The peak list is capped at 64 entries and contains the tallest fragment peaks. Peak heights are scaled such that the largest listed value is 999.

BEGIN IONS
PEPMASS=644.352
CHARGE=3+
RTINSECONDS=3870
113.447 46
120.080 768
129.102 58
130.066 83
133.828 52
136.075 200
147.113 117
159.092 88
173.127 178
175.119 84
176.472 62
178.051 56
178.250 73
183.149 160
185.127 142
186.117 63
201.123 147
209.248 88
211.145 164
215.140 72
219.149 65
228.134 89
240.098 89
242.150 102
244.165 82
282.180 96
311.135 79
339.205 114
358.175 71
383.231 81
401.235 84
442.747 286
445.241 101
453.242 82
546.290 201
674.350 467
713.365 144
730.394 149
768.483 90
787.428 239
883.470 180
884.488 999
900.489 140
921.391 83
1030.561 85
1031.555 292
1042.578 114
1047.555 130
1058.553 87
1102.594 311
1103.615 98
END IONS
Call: LGAVFNQVAFPLQYTPR(+10.01)
Confidence: 0.99
Next best: -
Chemical formula: C85[13C]6H137N19[15N]4O23
Theoretical neutral mass: 1930.0340 Da
Bond coverage: 11 of 16
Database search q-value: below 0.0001
Source protein: Splicing factor 3B subunit 3 (SF3B3, Q15393)
Neutral mass: 1930.034 Da
Order not fixed by the main ion series: L1-A3, V4-Q7
Peak annotations: 120.080 (immonium F) | 136.075 (immonium Y) | 183.149 (internal PL-CO) | 185.127 (y1) | 211.145 (internal PL) | 228.134 (internal QV) | 242.150 (b3) | 282.180 (y2) | 339.205 (internal PLQ) | 383.231 (y3) | 442.747 (y7(2+)) | 546.290 (y4) | 674.350 (y5) | 713.365 (b7-NH3) | 730.394 (b7) | 787.428 (y6) | 883.470 (b9-NH3) | 884.488 (y7) | 900.489 (b9) | 1031.555 (y8) | 1047.555 (b10) | 1102.594 (y9)

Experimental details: Sample organism: Homo sapiens. Sample details: strain: PC-3; material: cells; extract: streptavidin pull-down of APEX-biotinylated proteins; silac mix: light empty-vector APEX control and heavy APEX-G3BP1. The protein sample was treated with trypsin for digestion. The fragmentation method was HCD, and the measurements were made on Orbitrap Fusion Lumos.